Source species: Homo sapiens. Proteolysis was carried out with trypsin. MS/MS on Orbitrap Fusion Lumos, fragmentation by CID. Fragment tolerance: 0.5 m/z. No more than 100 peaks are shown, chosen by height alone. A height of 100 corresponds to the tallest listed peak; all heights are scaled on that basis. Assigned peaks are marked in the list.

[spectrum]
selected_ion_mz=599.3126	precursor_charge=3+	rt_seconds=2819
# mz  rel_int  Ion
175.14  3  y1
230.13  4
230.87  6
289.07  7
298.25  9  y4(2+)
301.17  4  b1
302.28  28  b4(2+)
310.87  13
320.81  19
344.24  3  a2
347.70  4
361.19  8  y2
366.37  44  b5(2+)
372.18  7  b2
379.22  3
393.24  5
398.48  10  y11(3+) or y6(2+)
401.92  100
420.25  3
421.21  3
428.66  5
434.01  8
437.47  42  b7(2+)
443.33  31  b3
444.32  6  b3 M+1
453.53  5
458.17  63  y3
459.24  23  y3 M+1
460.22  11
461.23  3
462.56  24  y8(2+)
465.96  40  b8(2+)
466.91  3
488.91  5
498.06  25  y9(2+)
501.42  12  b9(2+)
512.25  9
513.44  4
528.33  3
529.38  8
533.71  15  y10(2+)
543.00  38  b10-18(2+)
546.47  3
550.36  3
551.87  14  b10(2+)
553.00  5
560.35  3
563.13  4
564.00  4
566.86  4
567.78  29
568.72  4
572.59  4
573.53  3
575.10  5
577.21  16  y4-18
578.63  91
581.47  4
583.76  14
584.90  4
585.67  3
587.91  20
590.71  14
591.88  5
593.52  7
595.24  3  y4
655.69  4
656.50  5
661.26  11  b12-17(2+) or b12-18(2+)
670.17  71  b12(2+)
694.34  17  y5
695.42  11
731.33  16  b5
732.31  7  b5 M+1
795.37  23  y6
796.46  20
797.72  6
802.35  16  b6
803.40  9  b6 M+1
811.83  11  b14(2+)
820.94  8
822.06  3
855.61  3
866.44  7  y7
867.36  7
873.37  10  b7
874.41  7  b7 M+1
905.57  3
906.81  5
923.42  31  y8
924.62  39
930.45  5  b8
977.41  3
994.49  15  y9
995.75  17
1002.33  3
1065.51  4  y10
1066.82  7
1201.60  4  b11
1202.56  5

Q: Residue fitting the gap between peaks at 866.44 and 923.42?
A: Peak-to-peak difference 56.98; matches glycine (G), residue mass 57.02.

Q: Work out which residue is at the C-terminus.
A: R = arginine.

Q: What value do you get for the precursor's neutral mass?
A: Computed: 1794.916 Da. Method: (m/z − 1.00728) × 3.

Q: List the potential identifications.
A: (tmt)-AAAC(cam)QAAGATVHPWR, secure